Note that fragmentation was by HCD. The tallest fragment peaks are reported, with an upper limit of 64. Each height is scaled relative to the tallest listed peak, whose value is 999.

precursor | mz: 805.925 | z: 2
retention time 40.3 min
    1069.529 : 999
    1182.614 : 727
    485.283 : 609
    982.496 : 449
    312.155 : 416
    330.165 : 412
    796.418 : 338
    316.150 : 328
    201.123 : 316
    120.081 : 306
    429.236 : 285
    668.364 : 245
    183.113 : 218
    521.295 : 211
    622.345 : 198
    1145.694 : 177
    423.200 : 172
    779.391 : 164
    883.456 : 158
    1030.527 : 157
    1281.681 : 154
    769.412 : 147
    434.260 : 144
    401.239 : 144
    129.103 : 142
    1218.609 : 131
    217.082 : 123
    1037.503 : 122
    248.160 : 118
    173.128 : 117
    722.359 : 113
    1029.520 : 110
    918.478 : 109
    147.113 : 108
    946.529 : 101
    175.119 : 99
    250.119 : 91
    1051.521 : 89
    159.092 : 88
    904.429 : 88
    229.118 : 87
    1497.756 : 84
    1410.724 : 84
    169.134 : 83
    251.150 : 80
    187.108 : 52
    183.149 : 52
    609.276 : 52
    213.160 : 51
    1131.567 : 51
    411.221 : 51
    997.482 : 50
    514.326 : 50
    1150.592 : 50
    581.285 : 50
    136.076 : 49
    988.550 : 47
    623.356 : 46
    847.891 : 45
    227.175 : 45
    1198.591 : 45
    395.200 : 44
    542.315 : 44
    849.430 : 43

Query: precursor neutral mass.
The value is 1609.835 Da, the product of (m/z − 1.00728) and 2.

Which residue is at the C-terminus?
K = lysine.

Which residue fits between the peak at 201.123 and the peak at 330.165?
Spacing 129.042 -> glutamate (E), residue mass 129.043.

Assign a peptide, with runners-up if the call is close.
1. LSEVLSWQFSSVTK (0.99)

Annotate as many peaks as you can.
1069.529 [y9], 1182.614 [y10], 982.496 [y8], 312.155 [b3-H2O], 330.165 [b3], 796.418 [y7], 316.150 [internal SEV], 201.123 [b2], 120.081 [F immonium], 429.236 [b4], 668.364 [y6], 183.113 [b2-H2O], 521.295 [y5], 779.391 [y7-NH3], 1281.681 [y11], 434.260 [y4], 401.239 [a4], 129.103 [y1-H2O], 217.082 [internal SE], 248.160 [y2], 173.128 [a2], 147.113 [y1], 1051.521 [y9-H2O], 159.092 [W immonium], 229.118 [internal EV], 1497.756 [y13], 1410.724 [y12], 187.108 [internal SV], 213.160 [internal VL], 411.221 [b4-H2O], 514.326 [a5], 542.315 [b5]

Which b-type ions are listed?
b2, b3, b4 and b5.

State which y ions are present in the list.
y1, y2, y4, y5, y6, y7, y8, y9, y10, y11, y12 and y13.